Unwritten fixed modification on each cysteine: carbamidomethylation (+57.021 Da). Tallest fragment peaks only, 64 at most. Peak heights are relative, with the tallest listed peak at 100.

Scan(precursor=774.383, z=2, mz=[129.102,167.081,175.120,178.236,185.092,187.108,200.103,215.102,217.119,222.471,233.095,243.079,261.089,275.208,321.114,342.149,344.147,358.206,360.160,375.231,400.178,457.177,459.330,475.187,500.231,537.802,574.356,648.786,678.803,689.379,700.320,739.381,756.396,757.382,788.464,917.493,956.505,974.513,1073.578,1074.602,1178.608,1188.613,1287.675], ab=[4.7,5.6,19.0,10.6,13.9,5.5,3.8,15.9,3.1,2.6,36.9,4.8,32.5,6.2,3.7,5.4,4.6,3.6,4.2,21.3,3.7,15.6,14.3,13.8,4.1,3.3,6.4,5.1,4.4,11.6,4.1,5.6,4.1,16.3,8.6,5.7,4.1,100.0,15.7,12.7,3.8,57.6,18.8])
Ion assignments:
  275.208 y2 +KK
  459.330 y4 +AL
  574.356 y5 +D
  689.379 y6 +D
  788.464 y7 +V
  917.493 y8 +E
  974.513 y9 +G
  1073.578 y10 +V
  1188.613 y11 +D
  1287.675 y12 +V
  261.089 b2 +EM
  360.160 b3 +V
  475.187 b4 +D
  129.102 y1-H2O
  956.505 y9-H2O
  243.079 b2-H2O
  342.149 b3-H2O
  457.177 b4-H2O
  233.095 a2
  187.108 internal VD-CO
  215.102 internal VD
  344.147 internal EVD
Best candidate: EMVDVGEVDDALKK
Confidence: almost certain, 99%
Calculated mass: 1546.7549 Da; Matched intensity: 72%; Protein: Exosome complex component 10 homolog (LOC113502926, A0A7E5WIJ7); Organism: Trichoplusia ni

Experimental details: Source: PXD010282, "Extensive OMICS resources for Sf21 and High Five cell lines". The study's record names Spodoptera frugiperda and Trichoplusia ni. Experimental condition: strain: High Five; material: cells; extract: tryptic peptides, high pH reversed-phase prefractionated; method: MaxQuant Andromeda peak list, HCD FTMS. The protein sample was treated with trypsin for digestion. Fragment peaks have been charge-reduced to 1+ wherever their charge could be determined.